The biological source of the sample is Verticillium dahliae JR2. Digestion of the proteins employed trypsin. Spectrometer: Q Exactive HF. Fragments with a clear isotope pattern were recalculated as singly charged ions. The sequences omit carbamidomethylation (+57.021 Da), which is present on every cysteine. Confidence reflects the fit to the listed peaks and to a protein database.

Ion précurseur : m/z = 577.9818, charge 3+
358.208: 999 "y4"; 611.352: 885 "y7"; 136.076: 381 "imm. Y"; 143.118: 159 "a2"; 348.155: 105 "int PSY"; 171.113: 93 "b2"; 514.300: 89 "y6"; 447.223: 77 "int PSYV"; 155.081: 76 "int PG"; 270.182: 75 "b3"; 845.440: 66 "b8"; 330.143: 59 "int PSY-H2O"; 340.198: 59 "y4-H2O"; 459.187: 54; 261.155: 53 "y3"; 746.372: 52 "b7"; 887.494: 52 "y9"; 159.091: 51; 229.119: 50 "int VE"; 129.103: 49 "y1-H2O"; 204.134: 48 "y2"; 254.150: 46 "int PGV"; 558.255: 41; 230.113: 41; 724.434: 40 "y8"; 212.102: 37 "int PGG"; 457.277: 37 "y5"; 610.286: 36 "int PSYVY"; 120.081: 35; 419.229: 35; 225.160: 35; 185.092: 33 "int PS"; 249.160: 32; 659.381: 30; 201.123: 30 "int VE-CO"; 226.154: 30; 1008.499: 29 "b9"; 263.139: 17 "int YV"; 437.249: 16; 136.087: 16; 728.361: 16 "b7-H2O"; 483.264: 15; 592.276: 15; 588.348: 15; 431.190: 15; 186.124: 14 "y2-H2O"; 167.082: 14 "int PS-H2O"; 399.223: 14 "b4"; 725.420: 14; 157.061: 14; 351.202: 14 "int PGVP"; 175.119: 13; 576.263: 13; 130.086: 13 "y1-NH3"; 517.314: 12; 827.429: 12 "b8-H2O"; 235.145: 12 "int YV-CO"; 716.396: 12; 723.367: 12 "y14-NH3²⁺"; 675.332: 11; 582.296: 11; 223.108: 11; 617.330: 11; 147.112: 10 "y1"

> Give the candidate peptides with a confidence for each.
GLVEPSYVYLPGVPGGK (99%)

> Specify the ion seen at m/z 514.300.
The signal at m/z 514.300 is annotated y6: the last 6 residues (GVPGGK), charge 1+.

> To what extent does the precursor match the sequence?
The error is -0.4 ppm relative to the theoretical m/z of 577.9821.